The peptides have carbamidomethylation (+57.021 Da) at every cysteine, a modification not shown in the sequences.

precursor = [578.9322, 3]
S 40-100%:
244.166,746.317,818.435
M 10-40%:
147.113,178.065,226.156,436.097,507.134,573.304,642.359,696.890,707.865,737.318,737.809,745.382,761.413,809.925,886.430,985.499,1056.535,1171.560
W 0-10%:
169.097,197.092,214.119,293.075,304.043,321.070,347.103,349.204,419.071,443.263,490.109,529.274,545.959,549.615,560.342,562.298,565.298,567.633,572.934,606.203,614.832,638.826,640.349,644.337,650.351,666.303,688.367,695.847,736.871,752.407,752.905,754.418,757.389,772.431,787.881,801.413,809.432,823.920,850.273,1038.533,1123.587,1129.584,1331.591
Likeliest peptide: CCDAVEDIKERDPK
Probability: 0.99
Molecular formula: C69H115N21O27S2
Precursor error: +2.0 ppm
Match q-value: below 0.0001
Observed mass: 1733.775 Da
Fragment matches: 147.113 (y1 +K) | 244.166 (y2 +P) | 644.337 (y5 +ERD) | 772.431 (y6 +K) | 443.263 (y7^2+ +I) | 1129.584 (y9 +ED) | 565.298 (y9^2+) | 614.832 (y10^2+ +V) | 650.351 (y11^2+ +A) | 707.865 (y12^2+ +D) | 787.881 (y13^2+ +C) | 321.070 (b2 +CC) | 436.097 (b3 +D) | 507.134 (b4 +A) | 606.203 (b5 +V) | 850.273 (b7 +ED) | 746.317 (b12^2+) | 226.156 (y2-H2O) | 754.418 (y6-H2O) | 737.318 (b12-H2O^2+) | 737.809 (b12-NH3^2+) | 293.075 (a2) | 572.934 (precursor-H2O^3+) | 347.103 (int(CDA)) | 529.274 (int(KERD))

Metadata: Species of origin: Arabidopsis thaliana. For digestion, trypsin was used. Instrument used: Orbitrap Fusion Lumos. Fragmentation used: HCD.